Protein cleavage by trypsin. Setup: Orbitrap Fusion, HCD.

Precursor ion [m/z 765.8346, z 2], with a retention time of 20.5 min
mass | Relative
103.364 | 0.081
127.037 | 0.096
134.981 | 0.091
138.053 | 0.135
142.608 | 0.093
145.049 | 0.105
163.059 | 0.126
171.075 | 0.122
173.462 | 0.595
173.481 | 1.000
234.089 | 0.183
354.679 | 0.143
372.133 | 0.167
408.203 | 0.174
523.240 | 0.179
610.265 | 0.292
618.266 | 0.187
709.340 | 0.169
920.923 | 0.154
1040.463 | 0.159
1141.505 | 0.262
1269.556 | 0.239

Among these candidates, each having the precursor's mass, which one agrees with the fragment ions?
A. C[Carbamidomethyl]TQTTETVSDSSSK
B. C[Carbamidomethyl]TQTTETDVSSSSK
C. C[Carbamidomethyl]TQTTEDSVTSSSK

Choose A, C[Carbamidomethyl]TQTTETVSDSSSK. In terms of matched b and y ions, the counts are 7 for A, 5 for B and 4 for C.

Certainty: 99%
Assigned peaks:
mz,ion
234.09,a2
372.13,b3-H2O
408.20,y4
523.24,y5
610.27,y6
709.34,y7
1040.46,y10
1141.51,y11
1269.56,y12